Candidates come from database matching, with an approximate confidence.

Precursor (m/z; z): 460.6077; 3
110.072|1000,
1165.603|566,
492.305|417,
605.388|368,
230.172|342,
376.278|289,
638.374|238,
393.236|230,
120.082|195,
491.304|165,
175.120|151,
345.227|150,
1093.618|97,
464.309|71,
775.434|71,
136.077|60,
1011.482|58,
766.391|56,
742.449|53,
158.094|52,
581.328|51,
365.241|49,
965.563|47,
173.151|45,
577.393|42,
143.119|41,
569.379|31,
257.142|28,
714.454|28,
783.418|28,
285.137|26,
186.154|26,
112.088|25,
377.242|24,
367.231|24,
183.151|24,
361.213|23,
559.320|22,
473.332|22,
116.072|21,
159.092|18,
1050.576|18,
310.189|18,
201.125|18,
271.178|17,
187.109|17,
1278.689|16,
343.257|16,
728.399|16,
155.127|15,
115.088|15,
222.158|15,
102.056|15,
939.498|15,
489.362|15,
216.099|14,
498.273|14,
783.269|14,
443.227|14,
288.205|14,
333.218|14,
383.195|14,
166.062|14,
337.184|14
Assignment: [TMT6plex]-YVLHFDK[TMT6plex]
Reliability: near certain, 99%
PTMs: a TMT 6/10/11-plex tag on the N-terminus and a TMT 6/10/11-plex tag on K7
Formula: C61[13C]8H104N12[15N]2O15
Intensity explained: 65%
Protein match: DUF1254 domain-containing protein (H16_B1582, Q0K0V5)
Organism: Cupriavidus necator
Ion assignments: 110.072 imm. H, 492.305 b2, 605.388 b3, 230.172 intact tag, 376.278 y1, 638.374 y3, 393.236 b1, 120.082 imm. F, 491.304 y2, 464.309 a2, 775.434 y4, 136.077 imm. Y, 742.449 b4, 365.241 a1, 577.393 a3, 257.142 internal HF-CO, 714.454 a4, 285.137 internal HF

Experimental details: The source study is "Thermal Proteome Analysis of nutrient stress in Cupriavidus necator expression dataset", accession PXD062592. Material from Cupriavidus necator H16 was analysed. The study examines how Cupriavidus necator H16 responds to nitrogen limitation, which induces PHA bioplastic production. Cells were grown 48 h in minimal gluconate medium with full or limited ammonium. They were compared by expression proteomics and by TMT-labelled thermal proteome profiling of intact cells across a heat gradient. Conditions of this sample: strain: H16; material: cells. Proteins were subjected to digestion with trypsin. The peptides were measured on Q Exactive. These are deconvoluted peaks, so an ion of higher charge, the precursor included, can appear at its 1+ m/z.